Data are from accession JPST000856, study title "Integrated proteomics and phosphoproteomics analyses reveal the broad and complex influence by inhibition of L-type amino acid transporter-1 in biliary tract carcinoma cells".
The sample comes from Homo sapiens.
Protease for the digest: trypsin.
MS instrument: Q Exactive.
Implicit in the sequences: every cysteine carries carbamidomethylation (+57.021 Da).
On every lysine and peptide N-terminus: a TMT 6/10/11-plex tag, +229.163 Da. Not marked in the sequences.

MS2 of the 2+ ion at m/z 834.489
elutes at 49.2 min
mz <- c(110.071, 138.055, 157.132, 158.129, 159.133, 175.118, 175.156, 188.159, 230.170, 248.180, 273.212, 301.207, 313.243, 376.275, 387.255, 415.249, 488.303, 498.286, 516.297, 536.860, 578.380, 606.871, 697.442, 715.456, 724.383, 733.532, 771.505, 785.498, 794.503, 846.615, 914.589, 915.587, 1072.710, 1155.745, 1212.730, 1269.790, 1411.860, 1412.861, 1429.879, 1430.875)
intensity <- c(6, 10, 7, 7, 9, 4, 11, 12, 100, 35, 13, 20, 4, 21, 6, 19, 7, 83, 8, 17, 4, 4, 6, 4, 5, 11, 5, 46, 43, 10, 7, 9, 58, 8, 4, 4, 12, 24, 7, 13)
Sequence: ANT(ph)PELKK (prob. 99%)
Formula: C63[13C]12H130N14[15N]3O22P
Stretches of unproven order: P4-E5
Identified fragments: y1 at 376.28, y2 at 733.53, y3 at 846.62, y5 at 1072.71, y5^2 at 536.86, b1 at 301.21, b2 at 415.25, y6-H3PO4 at 1155.75, y6-H3PO4^2 at 578.38, y7-H3PO4 at 1269.79, b3-H3PO4 at 498.29, b5-H3PO4 at 724.38, a1 at 273.21, a2 at 387.26, parent-H3PO4^2 at 785.50, int(PELK) at 697.44, whole tag at 230.17